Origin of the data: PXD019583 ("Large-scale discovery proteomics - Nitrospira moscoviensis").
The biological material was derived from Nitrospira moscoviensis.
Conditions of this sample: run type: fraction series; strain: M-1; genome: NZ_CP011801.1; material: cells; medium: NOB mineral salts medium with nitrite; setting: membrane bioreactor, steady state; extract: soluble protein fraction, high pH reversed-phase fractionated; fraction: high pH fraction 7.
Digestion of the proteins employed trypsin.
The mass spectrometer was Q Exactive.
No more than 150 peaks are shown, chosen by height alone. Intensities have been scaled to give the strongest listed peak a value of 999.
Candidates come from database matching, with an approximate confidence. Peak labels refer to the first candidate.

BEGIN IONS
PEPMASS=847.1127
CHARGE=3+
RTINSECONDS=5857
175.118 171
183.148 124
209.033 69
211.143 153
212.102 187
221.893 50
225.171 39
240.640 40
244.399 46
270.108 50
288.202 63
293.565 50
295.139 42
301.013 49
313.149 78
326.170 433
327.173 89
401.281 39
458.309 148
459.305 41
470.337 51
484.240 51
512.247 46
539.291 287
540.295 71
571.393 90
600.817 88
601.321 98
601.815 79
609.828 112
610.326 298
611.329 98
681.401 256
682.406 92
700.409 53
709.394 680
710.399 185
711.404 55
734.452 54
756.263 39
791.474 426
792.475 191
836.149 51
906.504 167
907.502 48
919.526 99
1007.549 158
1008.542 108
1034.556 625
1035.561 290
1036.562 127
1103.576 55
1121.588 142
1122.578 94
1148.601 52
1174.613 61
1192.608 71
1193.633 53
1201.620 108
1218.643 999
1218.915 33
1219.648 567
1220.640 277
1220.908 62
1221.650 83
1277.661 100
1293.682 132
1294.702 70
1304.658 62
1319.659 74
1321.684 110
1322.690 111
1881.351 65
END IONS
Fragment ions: y1 175.118, y2 288.202, y3 401.281, y4 458.309, y5 571.393, y6 734.452, y7 791.474, y8 906.504, y9 1007.549, y10 1121.588, y11 1218.643, y11^2 609.828, b5 539.291, b6 610.326, b7 709.394, b9 919.526, b10 1034.556, b12 1321.684, y10-H2O 1103.576, y11-NH3 1201.620, y11-H2O^2 600.817, b12-NH3 1304.658, a7 681.401, a12 1293.682, int(IP-CO) 183.148, int(IP) 211.143, int(PN) 212.102, int(PGD) 270.108, int(TPN-H2O) 295.139, int(TPN) 313.149, int(PLD) 326.170, int(PLDW) 512.247, int(PLD)+i 327.173, b5+i 540.295, y11-H2O^2+i 601.321, b6+i 611.329, a7+i 682.406, b7+i 710.399, b7+2i 711.404, y7+i 792.475, y8+i 907.502, b10+i 1035.561, b10+2i 1036.562, y11+i 1219.648, b12+i 1322.690
Putative peptide: RIPGDAVPLDWTPNTDGYLGILR
Estimated confidence: 99%
Elemental formula: C115H179N31O34; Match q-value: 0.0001; Source protein: NAD-dependent aldehyde dehydrogenase (NITMOv2_4299, A0A0K2GIB6); Location: 117-139; Organism: Nitrospira moscoviensis